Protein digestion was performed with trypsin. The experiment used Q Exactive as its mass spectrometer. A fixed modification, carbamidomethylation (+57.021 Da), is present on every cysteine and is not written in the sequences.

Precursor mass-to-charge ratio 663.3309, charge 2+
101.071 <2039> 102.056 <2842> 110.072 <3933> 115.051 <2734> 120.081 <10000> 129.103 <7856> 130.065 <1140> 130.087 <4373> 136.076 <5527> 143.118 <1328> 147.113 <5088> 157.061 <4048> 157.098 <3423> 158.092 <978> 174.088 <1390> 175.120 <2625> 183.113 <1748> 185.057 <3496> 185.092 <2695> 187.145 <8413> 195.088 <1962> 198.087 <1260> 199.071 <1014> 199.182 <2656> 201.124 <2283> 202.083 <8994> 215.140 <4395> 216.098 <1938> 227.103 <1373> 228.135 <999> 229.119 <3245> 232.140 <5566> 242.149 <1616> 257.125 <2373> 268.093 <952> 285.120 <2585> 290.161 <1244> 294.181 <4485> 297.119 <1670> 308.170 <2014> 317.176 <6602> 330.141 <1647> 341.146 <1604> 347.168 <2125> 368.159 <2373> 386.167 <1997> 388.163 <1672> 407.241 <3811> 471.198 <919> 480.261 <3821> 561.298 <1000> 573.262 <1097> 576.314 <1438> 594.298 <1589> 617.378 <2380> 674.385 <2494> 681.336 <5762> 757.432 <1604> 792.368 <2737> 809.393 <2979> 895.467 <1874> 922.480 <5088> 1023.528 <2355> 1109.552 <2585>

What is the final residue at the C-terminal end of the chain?
The residue is lysine (K).

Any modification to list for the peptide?
None.

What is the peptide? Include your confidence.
{"SNTTLQSNWFK": 0.99}

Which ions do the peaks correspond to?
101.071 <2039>[immonium Q] 102.056 <2842>[unassigned] 110.072 <3933>[unassigned] 115.051 <2734>[unassigned] 120.081 <10000>[immonium F] 129.103 <7856>[y1-H2O+] 130.065 <1140>[unassigned] 130.087 <4373>[y1-NH3+] 136.076 <5527>[unassigned] 143.118 <1328>[unassigned] 147.113 <5088>[y1+] 157.061 <4048>[unassigned] 157.098 <3423>[unassigned] 158.092 <978>[unassigned] 174.088 <1390>[a2+] 175.120 <2625>[unassigned] 183.113 <1748>[unassigned] 185.057 <3496>[b2-NH3+] 185.092 <2695>[unassigned] 187.145 <8413>[unassigned] 195.088 <1962>[unassigned] 198.087 <1260>[unassigned] 199.071 <1014>[unassigned] 199.182 <2656>[unassigned] 201.124 <2283>[unassigned] 202.083 <8994>[b2+] 215.140 <4395>[unassigned] 216.098 <1938>[unassigned] 227.103 <1373>[unassigned] 228.135 <999>[unassigned] 229.119 <3245>[unassigned] 232.140 <5566>[unassigned] 242.149 <1616>[unassigned] 257.125 <2373>[unassigned] 268.093 <952>[unassigned] 285.120 <2585>[b3-H2O+] 290.161 <1244>[unassigned] 294.181 <4485>[y2+] 297.119 <1670>[unassigned] 308.170 <2014>[unassigned] 317.176 <6602>[unassigned] 330.141 <1647>[internal-QSN] 341.146 <1604>[unassigned] 347.168 <2125>[unassigned] 368.159 <2373>[unassigned] 386.167 <1997>[b4-H2O+] 388.163 <1672>[internal-SNW] 407.241 <3811>[unassigned] 471.198 <919>[unassigned] 480.261 <3821>[y3+] 561.298 <1000>[unassigned] 573.262 <1097>[unassigned] 576.314 <1438>[unassigned] 594.298 <1589>[unassigned] 617.378 <2380>[unassigned] 674.385 <2494>[unassigned] 681.336 <5762>[y5+] 757.432 <1604>[unassigned] 792.368 <2737>[y6-NH3+] 809.393 <2979>[y6+] 895.467 <1874>[unassigned] 922.480 <5088>[y7+] 1023.528 <2355>[y8+] 1109.552 <2585>[unassigned]
Likely interfering peptide: HGLVPIIEPEVDIHSSDK (3+), giving 195.088 b2+; 308.170 b3+; 407.241 b4+; 573.262 y5+; 617.378 b6+